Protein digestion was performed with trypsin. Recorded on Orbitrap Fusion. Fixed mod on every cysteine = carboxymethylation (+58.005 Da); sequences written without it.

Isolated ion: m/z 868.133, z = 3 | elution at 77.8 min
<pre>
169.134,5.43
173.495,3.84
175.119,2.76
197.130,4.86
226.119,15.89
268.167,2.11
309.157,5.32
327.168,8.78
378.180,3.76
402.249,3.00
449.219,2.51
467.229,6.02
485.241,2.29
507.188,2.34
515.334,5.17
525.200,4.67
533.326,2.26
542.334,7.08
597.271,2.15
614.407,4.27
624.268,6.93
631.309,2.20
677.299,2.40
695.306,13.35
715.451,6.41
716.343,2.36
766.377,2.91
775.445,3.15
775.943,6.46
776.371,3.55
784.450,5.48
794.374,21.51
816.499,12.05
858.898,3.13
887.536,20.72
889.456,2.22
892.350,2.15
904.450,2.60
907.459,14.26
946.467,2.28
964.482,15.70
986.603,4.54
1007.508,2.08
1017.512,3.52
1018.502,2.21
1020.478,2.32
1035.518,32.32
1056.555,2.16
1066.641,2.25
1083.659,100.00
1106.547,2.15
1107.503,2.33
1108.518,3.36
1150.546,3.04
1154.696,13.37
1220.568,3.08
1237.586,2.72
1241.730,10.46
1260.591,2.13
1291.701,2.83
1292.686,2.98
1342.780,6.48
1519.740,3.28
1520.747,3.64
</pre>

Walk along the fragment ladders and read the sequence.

Since the precursor at m/z 868.133 has charge 3+, its neutral mass is 2601.377 Da.

We read the y series from the C-terminus, starting from water plus a proton (19.018):
y1 175.119: +156.101 = R
y3 402.249: +227.130 = a gap (could be A + R, or L/I + N, or Q + V, in either order)
y4 515.334: +113.085 = L/I
y5 614.407: +99.073 = V
y6 715.451: +101.044 = T
y7 816.499: +101.048 = T
y8 887.536: +71.037 = A
y9 986.603: +99.067 = V
y10 1083.659: +97.056 = P
y11 1154.696: +71.037 = A
y12 1241.730: +87.034 = S
y13 1342.780: +101.050 = T
Remaining mass between the last y ion and MH+: 1259.60 = a gap that this step does not resolve

For the b series, read from the N-terminus and start from a proton (1.007):
b? 525.200: +524.193 = a gap that this step does not resolve
b? 624.268: +99.068 = V
b? 695.306: +71.038 = A
b? 794.374: +99.068 = V
b? 907.459: +113.085 = L/I
b? 964.482: +57.023 = G
b? 1035.518: +71.036 = A
b? 1519.740: +484.222 = a gap that this step does not resolve

Joining the ladders at b 1035.518 and y 1342.780: 225.09 = a gap (could be P + Q, in either order)

Reading, N- to C-terminus: {524.193}VAVLGA{225.09}TSAPVATTVL{227.130}R (unresolved stretches are given as masses). L is written for L/I.

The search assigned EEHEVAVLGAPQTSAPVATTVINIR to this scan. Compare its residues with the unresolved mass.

524.193: EEHE, 524.187 by calculation
225.09: PQ, 225.111 by calculation
227.130: NI, 227.127 by calculation
The peptide's calculated mass is 2601.376 Da.

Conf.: 99%
Peak identities:
y1+ 175.119
y3+ 402.249
y4+ 515.334
y5+ 614.407
y6+ 715.451
y7+ 816.499
y8+ 887.536
y9+ 986.603
y10+ 1083.659
y10++ 542.334
y11+ 1154.696
y12+ 1241.730
y13+ 1342.780
y15++ 784.450
b4+ 525.200
b5+ 624.268
b6+ 695.306
b7+ 794.374
b8+ 907.459
b9+ 964.482
b10+ 1035.518
b15+ 1519.740
y10-NH3+ 1066.641
y10-H2O++ 533.326
y15-H2O++ 775.445
y15-NH3++ 775.943
b4-H2O+ 507.188
b6-H2O+ 677.299
b8-H2O+ 889.456
b9-H2O+ 946.467
b10-H2O+ 1017.512
b14-NH3++ 716.343
a7+ 766.377
internal-PV-CO 169.134
internal-PV 197.130
internal-PQ 226.119
internal-APV 268.167
internal-PQT-H2O 309.157
internal-PQT 327.168
internal-PQTSA 485.241
b15+ M+1 1520.747